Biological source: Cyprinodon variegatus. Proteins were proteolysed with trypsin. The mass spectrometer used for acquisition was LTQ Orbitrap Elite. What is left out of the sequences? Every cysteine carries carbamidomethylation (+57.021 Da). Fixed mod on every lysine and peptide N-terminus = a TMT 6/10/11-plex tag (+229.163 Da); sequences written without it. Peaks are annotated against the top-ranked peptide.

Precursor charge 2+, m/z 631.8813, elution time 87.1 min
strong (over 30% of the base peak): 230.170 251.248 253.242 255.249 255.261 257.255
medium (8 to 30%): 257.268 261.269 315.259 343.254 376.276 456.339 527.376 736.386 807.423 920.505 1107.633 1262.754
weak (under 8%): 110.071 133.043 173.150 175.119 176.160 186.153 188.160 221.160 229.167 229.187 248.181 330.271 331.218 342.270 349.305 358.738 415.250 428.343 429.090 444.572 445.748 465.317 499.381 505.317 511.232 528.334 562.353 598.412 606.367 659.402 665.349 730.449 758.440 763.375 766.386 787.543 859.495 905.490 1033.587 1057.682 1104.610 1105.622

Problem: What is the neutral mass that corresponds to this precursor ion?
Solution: The value is 1261.748 Da, the product of (m/z − 1.00728) and 2.

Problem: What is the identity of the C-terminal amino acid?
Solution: Lysine (K)

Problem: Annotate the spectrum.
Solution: 133.043 -> immonium C(cam), 230.170 -> intact tag, 315.259 -> a1, 343.254 -> b1, 376.276 -> y1, 428.343 -> a2, 456.339 -> b2, 499.381 -> a3, 505.317 -> y2, 527.376 -> b3, 598.412 -> b4, 665.349 -> y3, 730.449 -> a5, 736.386 -> y4, 758.440 -> b5, 807.423 -> y5, 920.505 -> y6, 1262.754 -> p

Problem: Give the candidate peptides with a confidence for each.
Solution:
  ILAACEK 0.99

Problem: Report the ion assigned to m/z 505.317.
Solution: The m/z 505.317 peak is y2, meaning the last 2 residues (EK), charge 1+.